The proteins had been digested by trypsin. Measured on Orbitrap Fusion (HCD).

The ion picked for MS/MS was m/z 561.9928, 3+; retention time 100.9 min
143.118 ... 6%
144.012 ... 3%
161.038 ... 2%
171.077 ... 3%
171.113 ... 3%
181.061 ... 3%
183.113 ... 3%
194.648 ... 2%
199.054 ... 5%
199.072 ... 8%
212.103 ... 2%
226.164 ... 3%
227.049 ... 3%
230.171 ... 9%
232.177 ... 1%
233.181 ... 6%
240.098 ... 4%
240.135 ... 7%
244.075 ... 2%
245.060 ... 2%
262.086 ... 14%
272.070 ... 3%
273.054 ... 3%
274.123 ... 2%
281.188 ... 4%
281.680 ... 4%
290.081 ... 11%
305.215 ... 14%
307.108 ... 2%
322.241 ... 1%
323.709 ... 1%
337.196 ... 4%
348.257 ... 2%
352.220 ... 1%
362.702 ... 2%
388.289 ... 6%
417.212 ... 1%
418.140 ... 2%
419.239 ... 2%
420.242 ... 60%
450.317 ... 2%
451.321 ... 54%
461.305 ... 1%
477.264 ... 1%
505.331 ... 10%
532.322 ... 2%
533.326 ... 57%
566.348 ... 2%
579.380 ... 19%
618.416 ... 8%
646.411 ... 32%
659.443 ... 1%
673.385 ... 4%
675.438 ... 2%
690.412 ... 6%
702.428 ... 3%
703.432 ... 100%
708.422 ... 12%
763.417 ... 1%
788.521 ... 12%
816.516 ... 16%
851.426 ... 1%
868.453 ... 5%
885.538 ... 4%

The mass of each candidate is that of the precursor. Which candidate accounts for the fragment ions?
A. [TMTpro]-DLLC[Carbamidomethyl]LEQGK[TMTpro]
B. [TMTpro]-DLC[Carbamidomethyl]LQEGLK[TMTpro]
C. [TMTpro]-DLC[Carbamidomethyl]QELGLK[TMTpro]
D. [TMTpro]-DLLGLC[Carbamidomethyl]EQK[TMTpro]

D; [TMTpro]-DLLGLC[Carbamidomethyl]EQK[TMTpro]. Number of matched b and y ions: 5 for A, 4 for B, 4 for C and 10 for D.

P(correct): 99%
Interpreted peaks: 143.118 = LG-CO internal, 171.113 = LG internal, 226.164 = y1^2+, 262.086 = C[Carbamidomethyl]E-CO internal, 272.070 = C[Carbamidomethyl]E-H2O internal, 274.123 = LC[Carbamidomethyl] internal, 281.680 = y2-NH3^2+, 290.081 = C[Carbamidomethyl]E internal, 305.215 = tag ion, 418.140 = C[Carbamidomethyl]EQ internal, 420.242 = b1, 451.321 = y1, 505.331 = a2, 533.326 = b2, 579.380 = y2, 618.416 = a3, 646.411 = b3, 675.438 = a4, 690.412 = y3-H2O, 703.432 = b4, 708.422 = y3, 788.521 = a5, 816.516 = b5, 851.426 = y4-NH3, 868.453 = y4